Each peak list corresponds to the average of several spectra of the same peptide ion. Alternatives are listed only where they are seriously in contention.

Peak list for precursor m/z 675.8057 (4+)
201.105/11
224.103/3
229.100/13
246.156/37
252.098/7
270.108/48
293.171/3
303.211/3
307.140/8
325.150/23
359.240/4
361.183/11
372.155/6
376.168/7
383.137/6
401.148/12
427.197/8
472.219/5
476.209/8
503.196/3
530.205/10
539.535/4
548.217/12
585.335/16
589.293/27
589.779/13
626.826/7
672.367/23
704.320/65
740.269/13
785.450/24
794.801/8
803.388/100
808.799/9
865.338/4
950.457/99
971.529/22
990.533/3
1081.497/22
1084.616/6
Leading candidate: SDEDHHHGDFNM[Carbamidomethyl]HLWLSPEIAR, 0.20 or SDEDH[Carbamidomethyl]HHGDFNMHLWLSPEIAR, 0.15 or SDEDHHH[Carbamidomethyl]GDFNMHLWLSPEIAR, 0.15 or SDEDHH[Carbamidomethyl]HGDFNMHLWLSPEIAR, 0.15
The site of the modification is ambiguous.
Identified fragments for the leading candidate:
246.156	y2
359.240	y3
585.335	y5
293.171	y5 2+
672.367	y6
785.450	y7
971.529	y8
1084.616	y9
740.269	b12 2+
808.799	b13 2+
539.535	b13 3+
865.338	b14 2+

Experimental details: The biological material was derived from Escherichia coli. Fragmentation technique: HCD.